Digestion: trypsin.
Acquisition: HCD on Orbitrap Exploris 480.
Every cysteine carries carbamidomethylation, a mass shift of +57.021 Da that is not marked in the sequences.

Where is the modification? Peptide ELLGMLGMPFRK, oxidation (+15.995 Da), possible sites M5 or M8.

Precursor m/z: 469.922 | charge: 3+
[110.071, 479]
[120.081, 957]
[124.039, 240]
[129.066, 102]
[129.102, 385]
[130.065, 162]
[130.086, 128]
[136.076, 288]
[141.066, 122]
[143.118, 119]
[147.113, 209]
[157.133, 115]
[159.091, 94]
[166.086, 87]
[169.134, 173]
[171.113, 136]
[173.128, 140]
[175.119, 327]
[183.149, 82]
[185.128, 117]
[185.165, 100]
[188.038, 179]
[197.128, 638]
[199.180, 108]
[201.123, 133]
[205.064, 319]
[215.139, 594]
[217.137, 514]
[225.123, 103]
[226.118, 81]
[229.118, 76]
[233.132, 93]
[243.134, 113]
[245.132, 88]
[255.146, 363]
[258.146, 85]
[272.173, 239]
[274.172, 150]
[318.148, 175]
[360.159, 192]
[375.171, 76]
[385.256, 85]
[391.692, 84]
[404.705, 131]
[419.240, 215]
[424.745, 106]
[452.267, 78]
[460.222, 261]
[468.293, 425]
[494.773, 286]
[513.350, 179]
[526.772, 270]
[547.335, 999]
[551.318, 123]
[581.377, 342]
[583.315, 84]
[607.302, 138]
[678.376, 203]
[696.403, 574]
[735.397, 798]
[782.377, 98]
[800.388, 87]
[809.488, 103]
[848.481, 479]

Modification at M5 explains y5 at 678.376, y6 at 735.397 and y7 at 848.481; modification at M8 does not. It sits on M5: ELLGM(+15.99)LGMPFRK.

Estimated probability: 99%
Peaks accounted for:
| m/z | ion |
|---|---|
| 120.081 | Imm-F |
| 129.102 | y1-H2O |
| 130.086 | y1-NH3 |
| 147.113 | y1 |
| 215.139 | a2 |
| 225.123 | b2-H2O |
| 243.134 | b2 |
| 274.172 | y4++ |
| 318.148 | int(LGM(+15.99)) |
| 375.171 | int(GM(+15.99)LG) |
| 424.745 | y7++ |
| 494.773 | y9-CH4SO++ |
| 526.772 | y9++ |
| 547.335 | y4 |
| 551.318 | y10-CH4SO++ |
| 583.315 | y10++ |
| 678.376 | y5 |
| 735.397 | y6 |
| 848.481 | y7 |